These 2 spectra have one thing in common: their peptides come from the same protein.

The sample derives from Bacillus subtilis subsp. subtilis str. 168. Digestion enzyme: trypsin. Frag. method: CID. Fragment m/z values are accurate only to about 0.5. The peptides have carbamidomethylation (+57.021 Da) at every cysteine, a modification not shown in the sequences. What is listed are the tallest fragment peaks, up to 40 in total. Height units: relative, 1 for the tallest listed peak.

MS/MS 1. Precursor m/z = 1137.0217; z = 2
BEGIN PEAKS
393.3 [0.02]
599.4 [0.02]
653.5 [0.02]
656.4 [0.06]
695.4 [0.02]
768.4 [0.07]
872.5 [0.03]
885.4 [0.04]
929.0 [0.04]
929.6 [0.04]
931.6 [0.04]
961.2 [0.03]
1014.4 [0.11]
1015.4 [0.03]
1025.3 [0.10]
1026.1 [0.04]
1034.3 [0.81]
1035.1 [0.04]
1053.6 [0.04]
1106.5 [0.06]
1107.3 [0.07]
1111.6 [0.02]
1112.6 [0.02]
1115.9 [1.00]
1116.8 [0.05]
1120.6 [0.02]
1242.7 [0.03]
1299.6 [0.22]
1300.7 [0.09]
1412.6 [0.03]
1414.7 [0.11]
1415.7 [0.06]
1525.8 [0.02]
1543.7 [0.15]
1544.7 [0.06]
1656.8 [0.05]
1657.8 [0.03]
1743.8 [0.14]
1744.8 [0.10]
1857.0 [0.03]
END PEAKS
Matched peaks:
  656.4 y(5)+
  885.4 y(7)+ +ND
  1014.4 y(8)+ +E
  1299.6 y(11)+ +GLD
  1414.7 y(12)+ +D
  1543.7 y(13)+ +E
  1656.8 y(14)+ +I
  1743.8 y(15)+ +S
  872.5 y(15)++
  1857.0 y(16)+ +I
  929.0 y(16)++
  1034.3 y(18)++ +PI
  1111.6 y(9)-H2O+
  1525.8 y(13)-H2O+
  1025.3 y(18)-H2O++
  599.4 b(5)-H2O+
  1015.4 y(8)+ M+1
  1300.7 y(11)+ M+1
  1415.7 y(12)+ M+1
  1544.7 y(13)+ M+1
  1657.8 y(14)+ M+1
  1744.8 y(15)+ M+1
Best hit: (carb)-YPIISIEDGLDENDWEGHK
Posterior probability: 0.85
Runners-up: none close

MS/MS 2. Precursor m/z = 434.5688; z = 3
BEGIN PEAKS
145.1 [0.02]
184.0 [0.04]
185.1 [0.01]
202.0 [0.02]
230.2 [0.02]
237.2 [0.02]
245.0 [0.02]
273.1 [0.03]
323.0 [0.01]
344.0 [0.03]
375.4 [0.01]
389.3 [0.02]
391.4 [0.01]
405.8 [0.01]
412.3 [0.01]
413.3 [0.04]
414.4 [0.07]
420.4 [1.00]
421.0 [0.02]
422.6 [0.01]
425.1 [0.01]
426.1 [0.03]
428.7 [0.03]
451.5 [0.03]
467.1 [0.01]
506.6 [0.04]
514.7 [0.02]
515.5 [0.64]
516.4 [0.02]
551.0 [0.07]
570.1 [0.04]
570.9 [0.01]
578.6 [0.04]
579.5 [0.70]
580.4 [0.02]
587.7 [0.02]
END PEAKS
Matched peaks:
  515.5 y(9)++
  551.0 y(10)++ +A
  579.5 y(11)++ +G
  202.0 b(2)+ +(carb)-TG
  273.1 b(3)+ +A
  184.0 b(2)-H2O+
  428.7 precursor-H2O+++
Best hit: (carb)-TGAPSRTDRVAK
Posterior probability: 0.85
Runners-up: none close

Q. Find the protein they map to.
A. Enolase (eno, P37869).

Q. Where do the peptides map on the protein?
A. YPIISIEDGLDENDWEGHK (281-299), TGAPSRTDRVAK (391-402).

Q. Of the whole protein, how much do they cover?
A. In residues: 31 of 430, or 7%.